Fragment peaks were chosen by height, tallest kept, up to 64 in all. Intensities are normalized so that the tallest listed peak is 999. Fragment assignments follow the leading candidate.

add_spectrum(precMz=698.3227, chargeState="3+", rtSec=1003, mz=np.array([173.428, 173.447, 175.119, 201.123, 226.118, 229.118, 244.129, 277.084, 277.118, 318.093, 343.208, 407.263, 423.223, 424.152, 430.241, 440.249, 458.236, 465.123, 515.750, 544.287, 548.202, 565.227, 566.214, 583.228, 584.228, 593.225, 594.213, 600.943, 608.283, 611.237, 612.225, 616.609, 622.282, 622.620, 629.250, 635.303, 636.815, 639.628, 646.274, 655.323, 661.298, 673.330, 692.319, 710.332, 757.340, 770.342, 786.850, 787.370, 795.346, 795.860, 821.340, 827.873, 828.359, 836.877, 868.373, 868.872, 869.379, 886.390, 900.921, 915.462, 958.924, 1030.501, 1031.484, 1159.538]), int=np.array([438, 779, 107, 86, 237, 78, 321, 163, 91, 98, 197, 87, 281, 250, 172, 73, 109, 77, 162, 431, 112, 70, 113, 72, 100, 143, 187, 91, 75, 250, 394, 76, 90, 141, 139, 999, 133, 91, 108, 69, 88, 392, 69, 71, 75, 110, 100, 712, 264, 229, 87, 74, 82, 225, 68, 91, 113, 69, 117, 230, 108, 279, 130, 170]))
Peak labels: y1 at 175.12 | y3 at 343.21 | y4 at 430.24 | y5 at 544.29 | y6 at 673.33 | y7 at 787.37 | y8 at 915.46 | y8^2 at 458.24 | y9 at 1030.50 | y9^2 at 515.75 | y10 at 1159.54 | y11^2 at 636.82 | y14^2 at 795.35 | y15^2 at 868.87 | y16^3 at 622.28 | b2 at 229.12 | b7 at 821.34 | y6-H2O at 655.32 | y7-NH3 at 770.34 | y14-NH3^2 at 786.85 | y15-CH4SO^2 at 836.88 | b4-CH4SO at 440.25 | b7-CH4SO at 757.34 | a2 at 201.12 | prec-H2O^3 at 692.32 | internal-SDD at 318.09 | y16^3+i at 622.62 | y15^2+i at 869.38
Call: IDKM[+15.9949]SDDIEDKNENSPAR
Match probability: 99%
Elemental formula: C83H137N25O36S | Calculated monoisotopic mass: 2091.9379 Da | Mass error: +4.0 ppm | Intensity explained: 42% | Source protein: Selenocysteine-specific elongation factor (selB, Q182I0)

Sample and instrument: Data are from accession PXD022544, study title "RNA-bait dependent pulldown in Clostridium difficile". Sample origin: Clostridioides difficile 630. Conditions of this sample: strain: 630; material: cell lysate; extract: RNA-bait pull-down eluate (streptavidin beads). Protease for the digest: trypsin. Fragmentation: HCD; instrument: Orbitrap Fusion.